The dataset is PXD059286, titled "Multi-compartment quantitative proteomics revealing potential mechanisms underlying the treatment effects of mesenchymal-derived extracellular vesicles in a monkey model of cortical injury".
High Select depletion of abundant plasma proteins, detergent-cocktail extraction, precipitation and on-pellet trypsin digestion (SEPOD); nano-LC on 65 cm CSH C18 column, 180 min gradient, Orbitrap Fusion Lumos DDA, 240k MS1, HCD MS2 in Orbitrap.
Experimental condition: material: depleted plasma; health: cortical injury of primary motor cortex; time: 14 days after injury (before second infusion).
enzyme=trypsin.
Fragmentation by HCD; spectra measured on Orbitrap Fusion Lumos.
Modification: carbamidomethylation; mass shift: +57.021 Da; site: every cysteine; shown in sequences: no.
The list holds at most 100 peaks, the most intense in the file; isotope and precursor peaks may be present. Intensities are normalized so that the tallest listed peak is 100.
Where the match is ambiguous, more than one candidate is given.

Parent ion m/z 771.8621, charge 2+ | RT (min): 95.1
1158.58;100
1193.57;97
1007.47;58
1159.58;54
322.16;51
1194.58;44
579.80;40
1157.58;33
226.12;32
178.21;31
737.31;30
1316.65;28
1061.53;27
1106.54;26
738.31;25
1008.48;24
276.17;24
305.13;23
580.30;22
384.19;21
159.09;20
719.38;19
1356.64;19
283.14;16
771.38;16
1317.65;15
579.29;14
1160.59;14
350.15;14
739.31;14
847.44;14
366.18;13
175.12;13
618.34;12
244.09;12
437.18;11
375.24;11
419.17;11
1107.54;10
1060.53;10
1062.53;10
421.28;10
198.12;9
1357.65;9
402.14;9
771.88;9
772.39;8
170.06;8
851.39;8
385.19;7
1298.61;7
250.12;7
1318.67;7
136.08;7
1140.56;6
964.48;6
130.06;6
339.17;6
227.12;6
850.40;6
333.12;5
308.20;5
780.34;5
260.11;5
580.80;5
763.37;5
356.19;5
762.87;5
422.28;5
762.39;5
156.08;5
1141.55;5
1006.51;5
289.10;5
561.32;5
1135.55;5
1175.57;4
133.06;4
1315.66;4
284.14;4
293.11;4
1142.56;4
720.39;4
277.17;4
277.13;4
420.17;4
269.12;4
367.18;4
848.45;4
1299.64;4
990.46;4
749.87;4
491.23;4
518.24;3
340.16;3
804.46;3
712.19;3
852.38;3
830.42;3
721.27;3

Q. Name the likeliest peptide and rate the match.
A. WYSVCQTGWSLR (confident)

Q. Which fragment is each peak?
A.
mz,ion
175.12,y1
375.24,y3
561.32,y4
618.34,y5
719.38,y6
847.44,y7
1007.47,y8
1106.54,y9
1193.57,y10
1356.64,y11
350.15,b2
437.18,b3
830.42,y7-NH3
1175.57,y10-H2O
419.17,b3-H2O
518.24,b4-H2O
322.16,a2
136.08,Imm-Y
159.09,Imm-W
848.45,y7+i
1008.48,y8+i
1107.54,y9+i
1194.58,y10+i
1357.65,y11+i

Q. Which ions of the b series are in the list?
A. b2 and b3.

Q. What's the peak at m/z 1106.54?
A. The peak at m/z 1106.54 is the ion y9, which here means the last 9 residues (VCQTGWSLR), charge 1+.

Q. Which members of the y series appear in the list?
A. y1, y3, y4, y5, y6, y7, y8, y9, y10 and y11.

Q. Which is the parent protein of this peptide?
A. CD5 molecule like (CD5L, A0A5F8AC66), residues 159 to 170; number of other genes with the same peptide: 1.